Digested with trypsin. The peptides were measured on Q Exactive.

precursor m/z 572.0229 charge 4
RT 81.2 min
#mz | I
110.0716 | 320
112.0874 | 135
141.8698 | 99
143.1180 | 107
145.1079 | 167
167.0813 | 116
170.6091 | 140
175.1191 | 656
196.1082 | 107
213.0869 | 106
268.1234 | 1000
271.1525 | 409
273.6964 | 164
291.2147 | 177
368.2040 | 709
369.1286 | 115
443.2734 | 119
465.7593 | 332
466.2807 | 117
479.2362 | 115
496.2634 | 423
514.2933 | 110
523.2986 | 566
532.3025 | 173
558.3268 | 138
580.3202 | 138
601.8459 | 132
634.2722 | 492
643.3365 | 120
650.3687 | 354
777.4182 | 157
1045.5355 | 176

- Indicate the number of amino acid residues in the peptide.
  A total of 19 residues.

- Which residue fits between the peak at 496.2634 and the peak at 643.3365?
  The gap equals 147.0731 and corresponds to phenylalanine (F), which has a residue mass of 147.0684.

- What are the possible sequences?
  #1 (+144.10)-GS(+79.97)PPAAGGS(+79.97)PSSLK(+144.10)FPSHR | 99%

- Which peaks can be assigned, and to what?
    110.0716 imm H
  112.0874 imm R-NH3
  145.1079 whole tag
  175.1191 y1
  271.1525 b2-H3PO4
  368.2040 b3-H3PO4
  369.1286 b2
  479.2362 y4-NH3
  496.2634 y4
  558.3268 y8++
  601.8459 y9++
  634.2722 b5
  643.3365 y5
  650.3687 y10++
  777.4182 y14-H3PO4++

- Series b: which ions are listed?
  b2 and b5.

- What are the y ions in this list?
  y1, y4, y5, y8, y9 and y10.